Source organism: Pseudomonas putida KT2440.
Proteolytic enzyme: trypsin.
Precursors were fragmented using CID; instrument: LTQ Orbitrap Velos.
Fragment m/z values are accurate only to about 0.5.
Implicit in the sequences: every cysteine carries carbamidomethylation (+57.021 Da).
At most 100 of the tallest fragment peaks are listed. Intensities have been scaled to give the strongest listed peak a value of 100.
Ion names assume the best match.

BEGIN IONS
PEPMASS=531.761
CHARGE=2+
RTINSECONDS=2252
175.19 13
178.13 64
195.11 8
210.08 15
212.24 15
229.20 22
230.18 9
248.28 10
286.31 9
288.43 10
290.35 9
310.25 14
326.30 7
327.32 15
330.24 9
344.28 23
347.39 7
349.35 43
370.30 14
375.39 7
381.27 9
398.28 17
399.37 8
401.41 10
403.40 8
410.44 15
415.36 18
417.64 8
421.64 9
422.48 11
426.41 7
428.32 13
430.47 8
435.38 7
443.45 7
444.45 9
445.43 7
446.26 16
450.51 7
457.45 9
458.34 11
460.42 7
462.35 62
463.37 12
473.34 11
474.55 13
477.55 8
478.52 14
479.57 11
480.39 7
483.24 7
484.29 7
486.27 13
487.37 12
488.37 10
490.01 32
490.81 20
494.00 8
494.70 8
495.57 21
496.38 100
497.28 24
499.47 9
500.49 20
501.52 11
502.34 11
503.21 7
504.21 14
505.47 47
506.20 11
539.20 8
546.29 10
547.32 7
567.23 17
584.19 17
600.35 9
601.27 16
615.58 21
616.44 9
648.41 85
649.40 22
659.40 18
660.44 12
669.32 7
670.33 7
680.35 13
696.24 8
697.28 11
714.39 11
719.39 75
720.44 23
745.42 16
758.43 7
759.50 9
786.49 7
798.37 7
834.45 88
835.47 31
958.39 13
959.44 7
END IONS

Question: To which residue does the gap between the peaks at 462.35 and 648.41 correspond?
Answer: The difference is 186.06, which corresponds to tryptophan (W), residue mass 186.08.

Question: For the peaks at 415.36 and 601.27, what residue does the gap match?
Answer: Difference 185.91, in line with tryptophan (W) (residue mass 186.08).

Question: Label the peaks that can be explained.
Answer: y2 +TK (248.28), y3 +T (349.35), y4 +L (462.35), y5 +W (648.41), y6 +A (719.39), y7 +D (834.45), b2 +NN (229.20), b3 +D (344.28), b4 +A (415.36), b5 +W (601.27), b6 +L (714.39), b2-NH3 (212.24), b3-H2O (326.30), b4-NH3 (398.28), b5-NH3 (584.19), b6-NH3 (697.28), b7-NH3 (798.37), y4 isotope (463.37), y5 isotope (649.40), y6 isotope (720.44), y7 isotope (835.47)

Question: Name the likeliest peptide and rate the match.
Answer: NNDAWLTTK
Probability: 0.99

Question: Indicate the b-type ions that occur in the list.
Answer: b2, b3, b4, b5 and b6.

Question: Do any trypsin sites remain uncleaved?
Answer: None were missed.

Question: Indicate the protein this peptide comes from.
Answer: Lipoprotein (PP_1322, Q88N90), residues 124 to 132.